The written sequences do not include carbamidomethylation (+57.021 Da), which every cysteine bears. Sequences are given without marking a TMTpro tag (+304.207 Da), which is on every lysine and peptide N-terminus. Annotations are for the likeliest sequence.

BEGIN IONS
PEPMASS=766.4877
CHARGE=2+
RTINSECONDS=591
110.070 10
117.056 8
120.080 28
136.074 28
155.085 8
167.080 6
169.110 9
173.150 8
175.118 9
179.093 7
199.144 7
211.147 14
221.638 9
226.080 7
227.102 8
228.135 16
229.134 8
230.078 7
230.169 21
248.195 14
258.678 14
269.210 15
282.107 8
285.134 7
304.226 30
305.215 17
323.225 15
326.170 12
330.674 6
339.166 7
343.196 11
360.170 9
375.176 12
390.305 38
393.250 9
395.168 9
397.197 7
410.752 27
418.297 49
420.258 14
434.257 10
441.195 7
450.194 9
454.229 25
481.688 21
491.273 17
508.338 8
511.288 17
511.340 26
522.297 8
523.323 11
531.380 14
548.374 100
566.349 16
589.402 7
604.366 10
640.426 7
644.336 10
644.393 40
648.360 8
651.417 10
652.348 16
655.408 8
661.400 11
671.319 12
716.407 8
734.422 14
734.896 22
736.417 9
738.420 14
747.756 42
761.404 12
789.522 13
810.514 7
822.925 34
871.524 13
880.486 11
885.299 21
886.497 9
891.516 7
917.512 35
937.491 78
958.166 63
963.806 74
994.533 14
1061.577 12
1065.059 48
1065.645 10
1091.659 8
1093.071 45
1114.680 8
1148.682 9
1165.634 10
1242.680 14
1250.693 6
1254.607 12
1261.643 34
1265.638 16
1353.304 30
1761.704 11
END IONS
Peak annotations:
- 305.215: intact tag
- 390.305: a(1)
- 418.297: b(1)
- 548.374: y(2)
- 644.393: b(3)
- 789.522: y(4)
- 871.524: b(5)
- 1114.680: y(7)
Hits:
1. LPEVQLPK 0.90
Chemical formula: C59[13C]14H124N12[15N]4O18
Theoretical neutral mass: 1530.9631 Da
Explained intensity: 16%
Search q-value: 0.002
Protein: Periaxin (PRX, Q9BXM0)
Organism: Homo sapiens
Measured neutral mass: 1530.961 Da
Order not shown by the fragments: P2-E3, P7-K8

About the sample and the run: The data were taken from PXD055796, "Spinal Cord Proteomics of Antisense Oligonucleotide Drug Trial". The sample is from Homo sapiens. Sample details: run type: fraction series; material: spinal cord tissue; extract: high-pH reversed-phase peptide fraction; fraction: 25. Cleaved with trypsin. The instrument in this experiment was Orbitrap Astral; ions were fragmented by HCD.